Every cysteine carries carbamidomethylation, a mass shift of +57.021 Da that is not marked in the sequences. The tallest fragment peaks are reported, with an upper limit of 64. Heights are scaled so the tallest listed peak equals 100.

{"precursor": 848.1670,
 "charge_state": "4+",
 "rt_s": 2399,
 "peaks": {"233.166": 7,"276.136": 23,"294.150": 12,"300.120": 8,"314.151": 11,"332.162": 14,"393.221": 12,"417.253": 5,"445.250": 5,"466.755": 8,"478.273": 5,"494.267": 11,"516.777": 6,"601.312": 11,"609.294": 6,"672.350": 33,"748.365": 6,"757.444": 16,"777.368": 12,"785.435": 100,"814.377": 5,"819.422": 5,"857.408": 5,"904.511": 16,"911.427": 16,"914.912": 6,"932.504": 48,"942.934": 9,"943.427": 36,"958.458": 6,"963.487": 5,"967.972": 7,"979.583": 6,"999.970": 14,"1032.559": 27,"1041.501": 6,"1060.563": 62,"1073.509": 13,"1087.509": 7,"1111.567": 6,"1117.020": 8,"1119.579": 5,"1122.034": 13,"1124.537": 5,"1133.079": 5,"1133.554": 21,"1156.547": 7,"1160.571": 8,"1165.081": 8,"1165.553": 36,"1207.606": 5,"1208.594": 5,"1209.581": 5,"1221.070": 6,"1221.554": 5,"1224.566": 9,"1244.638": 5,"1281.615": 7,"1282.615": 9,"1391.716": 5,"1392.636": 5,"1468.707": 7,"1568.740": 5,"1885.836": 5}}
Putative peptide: FRAPEALFQPSFLGMESSGIHETTFN[Deamidated]SIM[Oxidation]K
Match confidence: high, 98%
Modifications: deamidation on N26 and oxidation on M29 | Molecular formula: C152H229N37O47S2 | Theoretical neutral mass: 3388.6108 Da | Mass error: +8.3 ppm | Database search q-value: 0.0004 | Residues whose order the peaks leave open: F1-E5, M15-E16, S17-I20, T24-F25, S27-I28, M29-K30
Ions assigned: 276.136 is internal FQ | 294.150 is y2 | 314.151 is internal PSF-H2O | 332.162 is internal PSF | 393.221 is b7++ | 445.250 is internal PSFL | 466.755 is b8++ | 494.267 is y4 | 601.312 is b5 | 609.294 is y5 | 672.350 is b6 | 757.444 is a7 | 777.368 is y21+++ | 785.435 is b7 | 857.408 is y7 | 904.511 is a8 | 911.427 is y17-CH4SO++ | 914.912 is y16++ | 932.504 is b8 | 943.427 is y17++ | 958.458 is y8 | 967.972 is y18-CH4SO++ | 999.970 is y18++ | 1041.501 is y19-CH4SO++ | 1060.563 is b9 | 1073.509 is y19++ | 1087.509 is y9 | 1117.020 is y20++ | 1156.547 is y21-H2O++ | 1160.571 is y10-CH4SO | 1165.553 is y21++ | 1221.070 is y22-NH3++ | 1224.566 is y10 | 1244.638 is b11 | 1391.716 is b12 | 1568.740 is y14 | 1885.836 is y17

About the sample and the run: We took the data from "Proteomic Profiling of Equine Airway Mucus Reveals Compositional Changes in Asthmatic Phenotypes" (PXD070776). The sample material stems from Equus caballus. The protease used was trypsin. Run on Q Exactive HF, fragmented with HCD.